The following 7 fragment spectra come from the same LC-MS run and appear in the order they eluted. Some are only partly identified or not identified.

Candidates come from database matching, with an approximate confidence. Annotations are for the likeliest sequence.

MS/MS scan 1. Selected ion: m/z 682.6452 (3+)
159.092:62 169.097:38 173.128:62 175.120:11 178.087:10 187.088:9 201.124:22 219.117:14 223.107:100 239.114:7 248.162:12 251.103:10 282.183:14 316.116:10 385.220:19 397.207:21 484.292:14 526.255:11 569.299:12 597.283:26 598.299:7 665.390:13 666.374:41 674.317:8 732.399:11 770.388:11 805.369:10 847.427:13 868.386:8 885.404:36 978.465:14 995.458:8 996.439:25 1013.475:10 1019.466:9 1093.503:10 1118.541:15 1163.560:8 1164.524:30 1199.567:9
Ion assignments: immonium W = 159.092, internal PA = 169.097, a2 = 223.107, internal HT = 239.114, y2 = 248.162, b2 = 251.103, internal PAI = 282.183, internal DEA = 316.116, y3 = 385.220, y4 = 484.292, internal PAIDE = 526.255, y7 = 770.388, y14-H2O²⁺ = 805.369, y8-NH3 = 868.386, y8 = 885.404, y9-H2O = 995.458, y9-NH3 = 996.439, y9 = 1013.475, y10 = 1199.567
Likeliest peptide: SYPAIDEAWQN[+0.9840]GNDVHTK
Estimated probability: 85%
Modifications: deamidation on N11
Cleavages seen: 8 of 17
Residues whose order the peaks leave open: S1-Y2, P3-A8, G12-D14, T17-K18

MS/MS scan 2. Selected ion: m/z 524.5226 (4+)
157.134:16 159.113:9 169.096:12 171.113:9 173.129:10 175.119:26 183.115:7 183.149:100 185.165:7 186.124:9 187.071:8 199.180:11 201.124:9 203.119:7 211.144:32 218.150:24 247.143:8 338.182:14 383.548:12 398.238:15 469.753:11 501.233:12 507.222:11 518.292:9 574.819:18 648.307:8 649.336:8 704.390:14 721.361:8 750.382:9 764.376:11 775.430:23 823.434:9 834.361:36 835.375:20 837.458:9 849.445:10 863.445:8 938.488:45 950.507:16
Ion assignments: b2-NH3 = 183.115, y2-NH3 = 201.124, y2 = 218.150, y10³⁺ = 383.548, y8²⁺ = 469.753, b5 = 501.233, y4 = 518.292, y10²⁺ = 574.819, b6 = 648.307, y6 = 704.390, y7 = 775.430, b8 = 834.361, y8 = 938.488
Likeliest peptide: KAGEDFEGIPIYASVK[+57.0215]DAK
Estimated probability: 70%

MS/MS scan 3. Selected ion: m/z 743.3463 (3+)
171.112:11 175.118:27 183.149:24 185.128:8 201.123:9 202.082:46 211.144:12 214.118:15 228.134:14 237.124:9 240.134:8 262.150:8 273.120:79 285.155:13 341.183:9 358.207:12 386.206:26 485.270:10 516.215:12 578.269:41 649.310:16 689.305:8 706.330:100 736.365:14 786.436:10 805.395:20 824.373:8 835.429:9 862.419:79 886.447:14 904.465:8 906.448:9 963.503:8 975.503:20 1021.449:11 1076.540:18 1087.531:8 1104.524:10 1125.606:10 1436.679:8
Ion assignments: internal LG = 171.112, y1 = 175.118, internal AI = 185.128, b2 = 202.082, internal GVG = 214.118, internal VGA = 228.134, y2 = 262.150, b3 = 273.120, internal GVGA = 285.155, a4 = 358.207, b4 = 386.206, b5 = 485.270, y5 = 578.269, y6 = 649.310, y7-NH3 = 689.305, y7 = 706.330, y8 = 805.395, y9 = 862.419, y10 = 975.503, b10 = 1021.449, y11 = 1076.540, y15 = 1436.679
Likeliest peptide: SNAIVFC[+57.0215]GN[+0.9840]GMTLGVGAGQMSR
Estimated probability: 90%
Modifications: carbamidomethylation on C7 and deamidation on N9
Cleavages seen: 15 of 21
Residues whose order the peaks leave open: S1-N2, F6-C7, G8-G10, G18-M20

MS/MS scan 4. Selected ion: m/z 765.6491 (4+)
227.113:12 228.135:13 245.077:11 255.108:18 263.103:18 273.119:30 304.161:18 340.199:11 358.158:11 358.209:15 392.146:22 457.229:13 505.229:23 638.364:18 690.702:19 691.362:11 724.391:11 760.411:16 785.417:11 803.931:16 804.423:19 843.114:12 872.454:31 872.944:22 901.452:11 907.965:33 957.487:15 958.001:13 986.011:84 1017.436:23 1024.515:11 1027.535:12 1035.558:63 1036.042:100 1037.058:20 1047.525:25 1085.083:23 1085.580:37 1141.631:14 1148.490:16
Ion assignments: internal NI = 228.135, internal DE = 245.077, b3-H2O = 255.108, internal FD = 263.103, b3 = 273.119, y2 = 304.161, internal PNK = 340.199, internal FDE = 392.146, internal DELV = 457.229, internal IFDE = 505.229, y18³⁺ = 690.702, y12²⁺ = 760.411, y13²⁺ = 803.931, y21³⁺ = 804.423, y14²⁺ = 872.454, y15²⁺ = 907.965, y16²⁺ = 957.487, y17²⁺ = 986.011, y8 = 1024.515, y18²⁺ = 1035.558, y19²⁺ = 1085.083, y19²⁺ M+1 = 1085.580, y20²⁺ = 1141.631
Likeliest peptide: ASNIFDELVVGVAHSPNKRPFFSLEER via the M+1 peak
Estimated probability: 99%
Modifications: none
Cleavages seen: 13 of 26
Residues whose order the peaks leave open: A1-N3, I4-D6, P16-R19, P20-E25, E26-R27

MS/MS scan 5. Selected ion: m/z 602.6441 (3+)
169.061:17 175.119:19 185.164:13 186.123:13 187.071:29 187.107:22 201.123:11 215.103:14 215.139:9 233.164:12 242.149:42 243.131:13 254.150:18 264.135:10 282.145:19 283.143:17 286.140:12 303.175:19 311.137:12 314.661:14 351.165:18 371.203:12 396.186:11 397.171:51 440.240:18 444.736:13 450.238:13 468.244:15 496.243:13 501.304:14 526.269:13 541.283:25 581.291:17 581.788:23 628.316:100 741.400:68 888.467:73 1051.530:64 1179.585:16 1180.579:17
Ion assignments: b2-H2O = 169.061, y1 = 175.119, b2 = 187.071, internal N[+0.9840]V-CO = 187.107, internal IS = 201.123, internal N[+0.9840]V = 215.103, internal LQ = 242.149, b3-H2O = 282.145, internal YF-CO = 283.143, internal GLN[+0.9840] = 286.140, y3 = 303.175, internal YF = 311.137, y6²⁺ = 314.661, y7²⁺ = 371.203, b4-H2O = 397.171, y4 = 440.240, y8²⁺ = 444.736, b5-H2O = 496.243, y9²⁺ = 526.269, y5 = 541.283, y10-H2O²⁺ = 581.291, y10-NH3²⁺ = 581.788, y6 = 628.316, y7 = 741.400, y8 = 888.467, y9 = 1051.530, y10 = 1179.585, y10 M+1 = 1180.579
Likeliest peptide: EGLN[+0.9840]VLQYFISTHGAR
Estimated probability: 90%
Alternative assignments: EGLNVLQ[+0.9840]YFISTHGAR [5%]
Too few site-determining ions to place the modification firmly.
Modifications: deamidation on N4
Cleavages seen: 10 of 15
Residues whose order the peaks leave open: E1-G2, L3-L6, G14-A15

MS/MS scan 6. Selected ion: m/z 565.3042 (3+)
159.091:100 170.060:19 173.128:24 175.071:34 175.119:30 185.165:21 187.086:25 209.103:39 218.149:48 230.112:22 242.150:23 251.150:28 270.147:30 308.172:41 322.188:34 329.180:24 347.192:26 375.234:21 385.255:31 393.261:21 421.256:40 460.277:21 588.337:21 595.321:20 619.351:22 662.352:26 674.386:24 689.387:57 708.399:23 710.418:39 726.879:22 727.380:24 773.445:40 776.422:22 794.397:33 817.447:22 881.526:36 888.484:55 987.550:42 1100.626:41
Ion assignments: y1 = 175.119, b3 = 242.150, y6-NH3²⁺ = 329.180, y3 = 375.234, y6 = 674.386, y13²⁺ = 726.879, y13²⁺ M+1 = 727.380, y7 = 773.445, y14²⁺ = 776.422
Likeliest peptide: AAVEMANLVVALDSLR with a sodium ion in place of a proton (+21.982 Da); the site is not settled
Estimated probability: 40%

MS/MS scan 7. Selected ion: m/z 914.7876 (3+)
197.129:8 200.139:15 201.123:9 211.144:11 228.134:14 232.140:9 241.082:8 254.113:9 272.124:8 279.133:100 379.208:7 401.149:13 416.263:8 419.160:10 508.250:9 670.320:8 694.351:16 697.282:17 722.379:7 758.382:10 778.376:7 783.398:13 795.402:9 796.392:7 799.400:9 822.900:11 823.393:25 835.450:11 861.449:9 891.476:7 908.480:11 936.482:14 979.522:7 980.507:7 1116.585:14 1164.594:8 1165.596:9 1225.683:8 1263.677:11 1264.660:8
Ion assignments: internal PSS-H2O = 254.113, internal PSS = 272.124, y2 = 279.133, internal PSSM[+15.9949] = 419.160, internal PIMVDN = 670.320, y6 = 697.282, b9-NH3 = 778.376, b9 = 795.402, b10 = 908.480, b11 = 979.522, b13 = 1164.594, b13 M+1 = 1165.596, b14 = 1263.677
Likeliest peptide: GAGPALNDVLAGQVPIMVDNLPSSM[+15.9949]PY
Estimated probability: 85%
Modifications: oxidation on M25
Cleavages seen: 7 of 26
Termini: one end was not made by the enzyme
Residues whose order the peaks leave open: G1-V9, G12-Q13, P15-L21, P22-M25, P26-Y27

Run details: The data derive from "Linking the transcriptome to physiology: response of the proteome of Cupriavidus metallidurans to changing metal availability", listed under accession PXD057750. Derived from Cupriavidus metallidurans CH34. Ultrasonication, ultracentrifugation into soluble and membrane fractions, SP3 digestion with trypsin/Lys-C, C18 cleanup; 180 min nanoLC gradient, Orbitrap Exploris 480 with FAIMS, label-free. Sample conditions: medium: Tris-buffered mineral salt medium with sodium gluconate. The protease here was trypsin. MS2 spectra: HCD, acquired on Orbitrap Exploris 480.